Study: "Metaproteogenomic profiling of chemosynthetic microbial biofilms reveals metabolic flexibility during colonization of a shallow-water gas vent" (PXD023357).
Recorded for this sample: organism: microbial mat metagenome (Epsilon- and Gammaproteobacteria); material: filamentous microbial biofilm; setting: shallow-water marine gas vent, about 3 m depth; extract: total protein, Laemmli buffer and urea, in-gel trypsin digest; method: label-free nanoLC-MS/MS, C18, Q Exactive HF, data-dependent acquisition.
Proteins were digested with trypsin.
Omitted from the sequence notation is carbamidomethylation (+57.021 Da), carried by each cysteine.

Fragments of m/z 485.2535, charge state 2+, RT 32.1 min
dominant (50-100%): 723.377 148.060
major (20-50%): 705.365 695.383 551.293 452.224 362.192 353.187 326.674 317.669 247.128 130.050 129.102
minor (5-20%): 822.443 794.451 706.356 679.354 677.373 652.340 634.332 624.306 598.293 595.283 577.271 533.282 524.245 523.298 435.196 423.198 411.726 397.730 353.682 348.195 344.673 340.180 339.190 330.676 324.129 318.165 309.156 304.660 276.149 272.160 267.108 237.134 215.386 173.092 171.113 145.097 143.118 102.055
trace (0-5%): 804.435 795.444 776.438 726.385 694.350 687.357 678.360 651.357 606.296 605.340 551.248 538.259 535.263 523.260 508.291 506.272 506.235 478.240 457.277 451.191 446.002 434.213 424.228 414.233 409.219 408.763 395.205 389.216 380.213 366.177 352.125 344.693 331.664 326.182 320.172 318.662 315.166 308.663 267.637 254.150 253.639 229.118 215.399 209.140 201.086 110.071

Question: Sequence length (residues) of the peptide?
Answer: 9 residues in total.

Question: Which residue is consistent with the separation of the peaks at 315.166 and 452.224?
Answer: Difference 137.058, in line with histidine (H) (residue mass 137.059).

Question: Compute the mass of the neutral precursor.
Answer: By the relation M = (m/z − 1.00728) × 2, M is 968.492 Da.

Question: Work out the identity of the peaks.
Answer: 148.060: y1 +E; 247.128: y2 +V; 318.165: y3 +A; 315.166: b3 +KGE; 452.224: b4 +H; 551.293: b5 +V; 276.149: b5++; 652.340: b6 +T; 326.674: b6++; 723.377: b7 +A; 362.192: b7++; 822.443: b8 +V; 411.726: b8++; 130.050: y1-H2O; 229.118: y2-H2O; 434.213: b4-H2O; 435.196: b4-NH3; 533.282: b5-H2O; 267.637: b5-NH3++; 634.332: b6-H2O; 317.669: b6-H2O++; 705.365: b7-H2O; 706.356: b7-NH3; 353.187: b7-H2O++; 353.682: b7-NH3++; 804.435: b8-H2O; 424.228: a4; 523.298: a5; 695.383: a7; 794.451: a8; 143.118: AV-CO internal; 145.097: TA-CO internal; 171.113: AV internal; 173.092: TA internal; 209.140: HV-CO internal; 237.134: HV internal; 254.150: VTA-H2O internal; 267.108: EH internal; 272.160: VTA internal; 324.129: GEH internal; 366.177: EHV internal; 409.219: HVTA internal; 423.198: GEHV internal; 102.055: Imm-E; 110.071: Imm-H

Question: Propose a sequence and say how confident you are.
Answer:
1. KGEHVTAVE - firm, 99%

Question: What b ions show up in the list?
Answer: b3, b4, b5, b6, b7 and b8.

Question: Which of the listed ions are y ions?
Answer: y1, y2 and y3.